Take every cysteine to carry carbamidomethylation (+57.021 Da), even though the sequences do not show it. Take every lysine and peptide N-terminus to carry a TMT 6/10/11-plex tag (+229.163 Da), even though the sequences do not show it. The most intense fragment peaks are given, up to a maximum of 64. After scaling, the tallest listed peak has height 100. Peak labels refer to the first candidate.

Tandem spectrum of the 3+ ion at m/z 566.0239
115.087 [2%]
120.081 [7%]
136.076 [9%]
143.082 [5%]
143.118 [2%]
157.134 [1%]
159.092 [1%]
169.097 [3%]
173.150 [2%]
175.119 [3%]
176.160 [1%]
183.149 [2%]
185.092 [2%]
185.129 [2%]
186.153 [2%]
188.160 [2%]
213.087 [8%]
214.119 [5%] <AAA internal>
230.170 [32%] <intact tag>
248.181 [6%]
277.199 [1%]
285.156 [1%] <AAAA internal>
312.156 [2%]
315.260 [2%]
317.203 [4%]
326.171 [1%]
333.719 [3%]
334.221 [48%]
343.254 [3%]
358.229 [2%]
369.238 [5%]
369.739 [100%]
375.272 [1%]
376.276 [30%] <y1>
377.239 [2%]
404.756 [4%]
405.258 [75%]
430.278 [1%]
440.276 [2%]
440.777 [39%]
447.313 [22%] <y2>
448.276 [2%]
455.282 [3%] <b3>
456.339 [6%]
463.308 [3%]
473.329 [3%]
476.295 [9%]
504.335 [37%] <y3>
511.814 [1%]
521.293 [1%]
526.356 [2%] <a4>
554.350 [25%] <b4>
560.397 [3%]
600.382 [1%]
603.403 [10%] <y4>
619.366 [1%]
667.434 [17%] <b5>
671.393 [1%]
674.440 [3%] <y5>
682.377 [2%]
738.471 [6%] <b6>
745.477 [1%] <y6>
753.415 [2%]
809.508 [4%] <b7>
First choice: GPAVLAAAAAAVGAK
ID confidence: 98%
Other candidates: none found
PTMs: only the fixed ones; Elemental formula: C71[13C]8H136N18[15N]2O20; Calculated mass: 1695.0449 Da; Intensity explained: 34%; Cleavages seen: 11 of 14; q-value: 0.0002; Precursor neutral mass: 1695.050 Da

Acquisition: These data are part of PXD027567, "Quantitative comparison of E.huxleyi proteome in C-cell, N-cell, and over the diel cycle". This sample is of Emiliania huxleyi origin. Protease: trypsin. The measurements used Q Exactive HF as the mass spectrometer and HCD for fragmentation.